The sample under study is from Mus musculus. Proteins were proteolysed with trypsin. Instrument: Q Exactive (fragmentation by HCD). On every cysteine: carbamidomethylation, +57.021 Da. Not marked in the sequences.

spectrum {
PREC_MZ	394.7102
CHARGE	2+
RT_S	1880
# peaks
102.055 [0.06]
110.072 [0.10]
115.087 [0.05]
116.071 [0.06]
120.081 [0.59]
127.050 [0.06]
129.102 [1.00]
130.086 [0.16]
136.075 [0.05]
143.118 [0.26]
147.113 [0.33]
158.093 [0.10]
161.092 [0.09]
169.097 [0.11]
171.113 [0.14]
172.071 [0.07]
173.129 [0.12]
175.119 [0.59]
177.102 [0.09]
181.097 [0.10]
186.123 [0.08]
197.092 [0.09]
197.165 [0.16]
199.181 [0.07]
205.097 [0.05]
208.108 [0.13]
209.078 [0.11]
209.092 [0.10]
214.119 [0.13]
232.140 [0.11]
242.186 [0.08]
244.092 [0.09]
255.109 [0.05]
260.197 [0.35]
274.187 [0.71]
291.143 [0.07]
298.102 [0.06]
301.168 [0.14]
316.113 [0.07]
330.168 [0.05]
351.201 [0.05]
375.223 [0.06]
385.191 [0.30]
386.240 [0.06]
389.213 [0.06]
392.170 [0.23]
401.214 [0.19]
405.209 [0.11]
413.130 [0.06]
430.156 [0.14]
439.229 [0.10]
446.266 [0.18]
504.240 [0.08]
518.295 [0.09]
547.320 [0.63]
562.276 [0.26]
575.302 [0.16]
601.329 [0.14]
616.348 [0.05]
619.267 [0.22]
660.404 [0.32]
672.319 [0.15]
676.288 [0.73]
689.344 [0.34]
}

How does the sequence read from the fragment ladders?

The precursor ion (m/z 394.7102, charge 2+) has a neutral mass of 787.406 Da.

y series, C-terminal end first, starting from the mass of water plus a proton (19.018):
y1 147.113: +128.095 = K
y2 260.197: +113.084 = L/I
y3 375.223: +115.026 = D
y5 575.302: +200.079 = a gap consistent with A + E
y6 689.344: +114.042 = N
The whole peptide (MH+) lies 99.07 above the last y ion, matching V

So far the sequence reads VN[gap 200.079]DLK, with masses in place of the unread parts. Leu and Ile weigh the same, so both are written L.

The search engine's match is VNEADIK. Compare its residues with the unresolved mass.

200.079 = EA (calculated 200.080)
The whole peptide comes to 787.408 Da, against 787.406 measured.

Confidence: firm
Annotated peaks: 102.055 (E immonium) | 129.102 (y1-H2O) | 130.086 (y1-NH3) | 147.113 (y1) | 186.123 (a2) | 197.092 (b2-NH3) | 214.119 (b2) | 242.186 (y2-H2O) | 260.197 (y2) | 375.223 (y3) | 575.302 (y5) | 672.319 (y6-NH3) | 689.344 (y6)
Further peaks fit a co-eluting peptide: LGDDDVR (2+, m/z 395.19): 171.113 (b2) | 175.119 (y1) | 274.187 (y2) | 389.213 (y3) | 504.240 (y4) | 619.267 (y5) | 676.288 (y6)